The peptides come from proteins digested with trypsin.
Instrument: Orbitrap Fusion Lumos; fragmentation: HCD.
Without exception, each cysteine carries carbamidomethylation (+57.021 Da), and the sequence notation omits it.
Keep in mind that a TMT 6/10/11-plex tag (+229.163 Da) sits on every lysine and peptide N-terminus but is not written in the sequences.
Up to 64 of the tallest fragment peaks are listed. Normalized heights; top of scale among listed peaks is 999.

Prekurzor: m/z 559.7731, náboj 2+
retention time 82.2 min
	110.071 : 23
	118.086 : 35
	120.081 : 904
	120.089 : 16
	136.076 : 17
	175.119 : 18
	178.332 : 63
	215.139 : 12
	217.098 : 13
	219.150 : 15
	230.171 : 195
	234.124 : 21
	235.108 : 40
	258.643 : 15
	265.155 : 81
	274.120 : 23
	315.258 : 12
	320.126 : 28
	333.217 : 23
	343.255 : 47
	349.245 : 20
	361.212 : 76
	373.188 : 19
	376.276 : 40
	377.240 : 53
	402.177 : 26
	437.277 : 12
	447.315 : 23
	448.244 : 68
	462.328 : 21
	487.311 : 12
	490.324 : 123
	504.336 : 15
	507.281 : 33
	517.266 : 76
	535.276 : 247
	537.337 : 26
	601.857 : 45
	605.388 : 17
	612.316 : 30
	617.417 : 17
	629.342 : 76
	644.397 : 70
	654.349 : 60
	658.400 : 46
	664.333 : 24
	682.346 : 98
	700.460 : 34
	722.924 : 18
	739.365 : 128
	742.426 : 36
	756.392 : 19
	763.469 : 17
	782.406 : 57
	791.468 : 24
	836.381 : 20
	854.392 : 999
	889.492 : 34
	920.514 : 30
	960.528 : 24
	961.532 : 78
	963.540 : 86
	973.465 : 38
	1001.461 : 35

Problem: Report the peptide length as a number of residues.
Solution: Peptide length = 8 residues.

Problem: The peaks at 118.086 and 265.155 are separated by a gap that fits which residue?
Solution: Spacing 147.069 -> phenylalanine (F), residue mass 147.068.

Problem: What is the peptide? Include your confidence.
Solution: MSSFGDFV, 99%

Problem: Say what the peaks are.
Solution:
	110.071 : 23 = unknown
	118.086 : 35 = y1
	120.081 : 904 = imm(F)
	120.089 : 16 = unknown
	136.076 : 17 = unknown
	175.119 : 18 = unknown
	178.332 : 63 = unknown
	215.139 : 12 = unknown
	217.098 : 13 = int. SF-H2O
	219.150 : 15 = unknown
	230.171 : 195 = intact tag
	234.124 : 21 = unknown
	235.108 : 40 = int. SF
	258.643 : 15 = unknown
	265.155 : 81 = y2
	274.120 : 23 = unknown
	315.258 : 12 = unknown
	320.126 : 28 = int. FGD
	333.217 : 23 = a1
	343.255 : 47 = unknown
	349.245 : 20 = unknown
	361.212 : 76 = b1
	373.188 : 19 = unknown
	376.276 : 40 = unknown
	377.240 : 53 = unknown
	402.177 : 26 = unknown
	437.277 : 12 = unknown
	447.315 : 23 = unknown
	448.244 : 68 = b2
	462.328 : 21 = unknown
	487.311 : 12 = unknown
	490.324 : 123 = unknown
	504.336 : 15 = unknown
	507.281 : 33 = a3
	517.266 : 76 = b3-H2O
	535.276 : 247 = b3
	537.337 : 26 = unknown
	601.857 : 45 = unknown
	605.388 : 17 = unknown
	612.316 : 30 = unknown
	617.417 : 17 = unknown
	629.342 : 76 = unknown
	644.397 : 70 = unknown
	654.349 : 60 = a4
	658.400 : 46 = unknown
	664.333 : 24 = b4-H2O
	682.346 : 98 = b4
	700.460 : 34 = unknown
	722.924 : 18 = unknown
	739.365 : 128 = b5
	742.426 : 36 = unknown
	756.392 : 19 = unknown
	763.469 : 17 = unknown
	782.406 : 57 = unknown
	791.468 : 24 = unknown
	836.381 : 20 = b6-H2O
	854.392 : 999 = b6
	889.492 : 34 = unknown
	920.514 : 30 = unknown
	960.528 : 24 = unknown
	961.532 : 78 = unknown
	963.540 : 86 = unknown
	973.465 : 38 = a7
	1001.461 : 35 = b7